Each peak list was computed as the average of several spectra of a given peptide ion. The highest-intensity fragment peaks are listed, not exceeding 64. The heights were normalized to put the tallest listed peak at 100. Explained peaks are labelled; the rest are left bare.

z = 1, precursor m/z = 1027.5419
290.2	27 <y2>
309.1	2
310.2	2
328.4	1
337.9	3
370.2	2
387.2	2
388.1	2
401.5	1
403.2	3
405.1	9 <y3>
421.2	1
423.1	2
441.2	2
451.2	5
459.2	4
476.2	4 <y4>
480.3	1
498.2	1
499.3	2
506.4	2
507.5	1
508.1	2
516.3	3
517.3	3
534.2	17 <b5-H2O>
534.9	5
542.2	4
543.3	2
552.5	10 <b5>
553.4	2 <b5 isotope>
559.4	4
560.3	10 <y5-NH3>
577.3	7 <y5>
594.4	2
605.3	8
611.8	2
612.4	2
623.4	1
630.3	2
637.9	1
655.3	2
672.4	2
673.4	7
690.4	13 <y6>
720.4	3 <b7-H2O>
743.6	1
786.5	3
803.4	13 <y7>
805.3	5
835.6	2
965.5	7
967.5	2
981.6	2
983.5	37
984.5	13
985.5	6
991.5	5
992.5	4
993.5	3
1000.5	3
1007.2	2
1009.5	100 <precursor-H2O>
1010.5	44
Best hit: Q(pyro)LLLTADDR, 99%
Mods: cyclisation to pyroglutamate on Q1
Elemental formula: C44H74N12O16
Monoisotopic mass: 1026.5346 Da
Explained intensity: 48%
Bond coverage: 6 of 8
Protein match: Fructose-bisphosphate aldolase A (Aldoa, P05065)
Protein's organism: Rattus norvegicus

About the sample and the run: Species: Rattus norvegicus. For these spectra the fragmentation method was CID. Fragments were measured at unit resolution, so match them within 0.5 m/z.